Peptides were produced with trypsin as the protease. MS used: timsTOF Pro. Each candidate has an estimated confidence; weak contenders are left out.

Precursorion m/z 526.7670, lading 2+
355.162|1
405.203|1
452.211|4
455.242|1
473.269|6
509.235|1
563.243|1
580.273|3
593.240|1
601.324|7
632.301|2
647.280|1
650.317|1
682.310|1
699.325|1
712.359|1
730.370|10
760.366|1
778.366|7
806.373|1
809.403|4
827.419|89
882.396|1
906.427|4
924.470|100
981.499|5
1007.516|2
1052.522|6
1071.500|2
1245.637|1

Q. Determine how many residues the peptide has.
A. 11 residues in total.

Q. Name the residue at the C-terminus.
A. K, that is, lysine.

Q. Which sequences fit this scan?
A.
1) AGPPEGAPTQK, 0.99

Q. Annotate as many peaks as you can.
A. 473.269 y4; 601.324 y6; 730.370 y7; 827.419 y8; 924.470 y9; 981.499 y10; 452.211 b5; 509.235 b6; 580.273 b7; 778.366 b9; 906.427 b10; 712.359 y7-18; 809.403 y8-18; 405.203 y8-18^2; 760.366 b9-18; 355.162 internal-PEGA

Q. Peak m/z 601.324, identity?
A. What appears at m/z 601.324 is y6, namely the last 6 residues (GAPTQK), charge 1+.

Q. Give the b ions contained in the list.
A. b5, b6, b7, b9 and b10.

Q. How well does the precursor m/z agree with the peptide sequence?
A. The expected m/z is 526.7722, making the error -9.8 ppm.

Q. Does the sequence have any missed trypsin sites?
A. No, none.